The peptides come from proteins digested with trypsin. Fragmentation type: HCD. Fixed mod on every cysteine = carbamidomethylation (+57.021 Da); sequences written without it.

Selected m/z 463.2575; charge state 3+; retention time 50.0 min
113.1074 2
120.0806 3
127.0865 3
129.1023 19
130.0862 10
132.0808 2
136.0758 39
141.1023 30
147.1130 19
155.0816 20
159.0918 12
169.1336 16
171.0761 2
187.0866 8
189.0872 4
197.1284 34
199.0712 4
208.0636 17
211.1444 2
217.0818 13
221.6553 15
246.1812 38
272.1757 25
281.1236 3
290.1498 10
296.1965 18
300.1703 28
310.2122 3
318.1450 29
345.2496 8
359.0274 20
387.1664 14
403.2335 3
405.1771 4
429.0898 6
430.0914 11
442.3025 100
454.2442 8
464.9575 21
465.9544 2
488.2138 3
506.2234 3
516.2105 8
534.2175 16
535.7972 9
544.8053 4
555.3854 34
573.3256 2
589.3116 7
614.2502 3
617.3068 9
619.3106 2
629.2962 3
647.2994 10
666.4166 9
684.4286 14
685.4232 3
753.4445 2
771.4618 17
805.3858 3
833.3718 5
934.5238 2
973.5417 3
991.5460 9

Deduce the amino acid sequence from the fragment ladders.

Precursor m/z = 463.2575, charge = 3+, neutral mass = 1386.751 Da.

y series | from C-terminus | start H2O + H+ (19.018):
y1 147.1130: +128.0952 = K
y2 246.1812: +99.0682 = V
y3 345.2496: +99.0684 = V
y4 442.3025: +97.0529 = P
y5 555.3854: +113.0829 = L/I
y6 684.4286: +129.0432 = E
y7 771.4618: +87.0332 = S
y8 934.5238: +163.0620 = Y
y9 991.5460: +57.0222 = G
From the end of the y ladder to the whole peptide (MH+): 396.21 = residues left unassigned

Series: b; read from: N-terminus; start: a proton (1.007):
b2 300.1703: +299.1630 = possibly L/I + W (order not shown)
b4 454.2442: +154.0739 = possibly G + P (order not shown)
b5 617.3068: +163.0626 = Y

Joining the ladders at b 300.1703 and y 991.5460: 97.05 = P

Reading, N- to C-terminus: <299.1630>PGYSELPVVK (unresolved stretches are given as masses). L = Leu or Ile.

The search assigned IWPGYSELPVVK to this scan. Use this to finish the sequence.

Gap 299.1630 -> IW (299.163)
Its calculated mass is 1386.755 Da, and the precursor gives 1386.751.

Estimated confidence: 99%
Ion assignments:
127.0865 → int PG-CO
129.1023 → y1-H2O
130.0862 → y1-NH3
136.0758 → immonium Y
147.1130 → y1
155.0816 → int PG
159.0918 → immonium W
169.1336 → int PV-CO
189.0872 → int SE-CO
197.1284 → int PV
199.0712 → int SE-H2O
211.1444 → int LP
217.0818 → int SE
221.6553 → y4 2+
246.1812 → y2
272.1757 → a2
296.1965 → int PVV
300.1703 → b2
310.2122 → int LPV
318.1450 → int PGY
345.2496 → y3
405.1771 → int PGYS
442.3025 → y4
454.2442 → b4
534.2175 → int PGYSE
535.7972 → y10-H2O 2+
544.8053 → y10 2+
555.3854 → y5
589.3116 → a5
617.3068 → b5
647.2994 → int PGYSEL
666.4166 → y6-H2O
684.4286 → y6
753.4445 → y7-H2O
771.4618 → y7
934.5238 → y8
973.5417 → y9-H2O
991.5460 → y9